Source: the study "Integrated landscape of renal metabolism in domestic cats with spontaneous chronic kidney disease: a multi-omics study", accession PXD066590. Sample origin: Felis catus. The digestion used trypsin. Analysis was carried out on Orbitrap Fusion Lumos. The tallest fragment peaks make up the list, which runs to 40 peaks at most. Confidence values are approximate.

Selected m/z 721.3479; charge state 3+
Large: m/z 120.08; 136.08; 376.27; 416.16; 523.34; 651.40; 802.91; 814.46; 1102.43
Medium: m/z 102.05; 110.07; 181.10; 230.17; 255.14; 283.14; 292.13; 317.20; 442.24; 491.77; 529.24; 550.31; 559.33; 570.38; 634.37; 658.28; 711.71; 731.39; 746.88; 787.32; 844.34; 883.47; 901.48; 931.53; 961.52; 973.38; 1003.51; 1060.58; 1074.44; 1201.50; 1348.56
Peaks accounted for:
* 102.05 = Imm-E
* 110.07 = Imm-H
* 120.08 = Imm-F
* 136.08 = Imm-Y
* 230.17 = cleaved tag
* 292.13 = YQ internal
* 376.27 = y1
* 416.16 = b3
* 523.34 = y2
* 529.24 = b4
* 634.37 = y3-NH3
* 651.40 = y3
* 658.28 = b5
* 787.32 = b6
* 814.46 = y4
* 844.34 = b7
* 961.52 = y5
* 973.38 = b8
* 1074.44 = a9
* 1102.43 = b9
* 1201.50 = b10
* 1348.56 = b11
Ranked matches:
* DYHIEEGEEVFYQFK[TMT6plex] (confidence 0.99)
Mods: a TMT 6/10/11-plex tag on K15
Matched intensity: 74%
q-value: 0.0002